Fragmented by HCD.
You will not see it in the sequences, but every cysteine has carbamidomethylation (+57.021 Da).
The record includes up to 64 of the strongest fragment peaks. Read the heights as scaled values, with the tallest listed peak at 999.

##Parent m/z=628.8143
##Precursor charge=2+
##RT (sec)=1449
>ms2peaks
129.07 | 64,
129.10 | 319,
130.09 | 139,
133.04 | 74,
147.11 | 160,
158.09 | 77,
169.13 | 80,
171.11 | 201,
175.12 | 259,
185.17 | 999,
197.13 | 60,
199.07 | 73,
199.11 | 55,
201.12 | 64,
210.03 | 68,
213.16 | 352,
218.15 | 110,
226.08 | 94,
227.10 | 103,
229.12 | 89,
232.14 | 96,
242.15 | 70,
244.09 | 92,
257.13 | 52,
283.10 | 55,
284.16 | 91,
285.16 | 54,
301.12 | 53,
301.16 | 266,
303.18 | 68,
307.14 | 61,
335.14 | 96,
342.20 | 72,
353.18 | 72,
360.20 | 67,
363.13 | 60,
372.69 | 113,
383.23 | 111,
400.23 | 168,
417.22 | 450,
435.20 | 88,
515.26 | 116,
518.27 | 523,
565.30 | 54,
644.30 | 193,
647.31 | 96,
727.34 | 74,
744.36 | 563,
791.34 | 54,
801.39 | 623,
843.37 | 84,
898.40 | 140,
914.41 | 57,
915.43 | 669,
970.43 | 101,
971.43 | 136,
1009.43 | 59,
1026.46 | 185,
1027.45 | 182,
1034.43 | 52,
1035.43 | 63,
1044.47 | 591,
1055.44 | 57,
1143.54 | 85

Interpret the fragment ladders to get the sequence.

For precursor m/z 628.8143 and charge 2+: neutral mass 1255.614 Da.

For the y series, read from the C-terminus and start from water plus a proton (19.018):
y1 175.12: +156.10 = R
y2 232.14: +57.02 = G
y3 303.18: +71.04 = A
y4 360.20: +57.02 = G
y5 417.22: +57.02 = G
y6 518.27: +101.05 = T
y7 647.31: +129.04 = E
y8 744.36: +97.05 = P
y9 801.39: +57.03 = G
y10 915.43: +114.04 = N
y11 1044.47: +129.04 = E
y12 1143.54: +99.07 = V
Remaining mass between the last y ion and MH+: 113.08 = L/I

b series read N-terminus first; origin at a proton (1.007):
b2 213.16: +212.15 = a gap that may be L/I + V (this step gives no order)
b3 342.20: +129.04 = E

We match the spectrum to LVENGPETGGAGR, calculated mass 1255.616 Da. Note that the steps do not separate L from I.

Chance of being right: 99%
Explained peaks: internal GA at 129.07, y1-NH3 at 158.09, y1 at 175.12, a2 at 185.17, internal PE-CO at 199.11, internal VE-CO at 201.12, b2 at 213.16, internal EN-H2O at 226.08, internal PE at 227.10, internal VE at 229.12, y2 at 232.14, internal EN at 244.09, internal ENG-H2O at 283.10, internal ENG at 301.12, y3 at 303.18, b3 at 342.20, y4 at 360.20, y8²⁺ at 372.69, y5 at 417.22, y6 at 518.27, y7 at 647.31, y8-NH3 at 727.34, y8 at 744.36, y9 at 801.39, y10-NH3 at 898.40, y10 at 915.43, y11-H2O at 1026.46, y11-NH3 at 1027.45, y11 at 1044.47, y12 at 1143.54